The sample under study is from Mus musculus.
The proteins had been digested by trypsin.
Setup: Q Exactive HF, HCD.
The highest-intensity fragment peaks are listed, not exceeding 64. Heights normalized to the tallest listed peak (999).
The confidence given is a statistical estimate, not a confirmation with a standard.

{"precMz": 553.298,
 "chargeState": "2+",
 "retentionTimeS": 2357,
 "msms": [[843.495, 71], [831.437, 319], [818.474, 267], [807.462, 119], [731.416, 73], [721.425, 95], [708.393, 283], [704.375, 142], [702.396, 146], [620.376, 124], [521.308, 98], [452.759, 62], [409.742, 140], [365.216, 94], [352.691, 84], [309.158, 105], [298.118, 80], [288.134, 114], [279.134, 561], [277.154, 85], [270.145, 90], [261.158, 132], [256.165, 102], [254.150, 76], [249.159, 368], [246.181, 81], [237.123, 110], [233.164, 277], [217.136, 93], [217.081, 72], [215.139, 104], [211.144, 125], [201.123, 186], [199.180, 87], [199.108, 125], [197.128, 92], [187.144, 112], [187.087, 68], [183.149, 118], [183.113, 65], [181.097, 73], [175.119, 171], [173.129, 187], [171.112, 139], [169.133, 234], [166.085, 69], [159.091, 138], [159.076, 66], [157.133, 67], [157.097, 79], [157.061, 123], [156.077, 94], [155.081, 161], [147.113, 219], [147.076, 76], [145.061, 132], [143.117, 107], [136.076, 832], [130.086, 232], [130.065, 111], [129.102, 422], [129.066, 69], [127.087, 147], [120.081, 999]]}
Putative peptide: SGGPVSLDFVK (90%)
Calculated mass: 1104.5815 Da
Bonds covered: 6 of 10
Protein's organism: Mus musculus
Cleavage: one end was not made by the enzyme
Order not shown by the fragments: S1-G2, S6-F9
Fragment ions: 147.11 y(1) | 246.18 y(2) | 708.39 y(6) | 807.46 y(7) | 452.76 y(8)++ | 145.06 b(2) | 129.10 y(1)-H2O | 130.09 y(1)-NH3 | 254.15 int GPV | 120.08 F immonium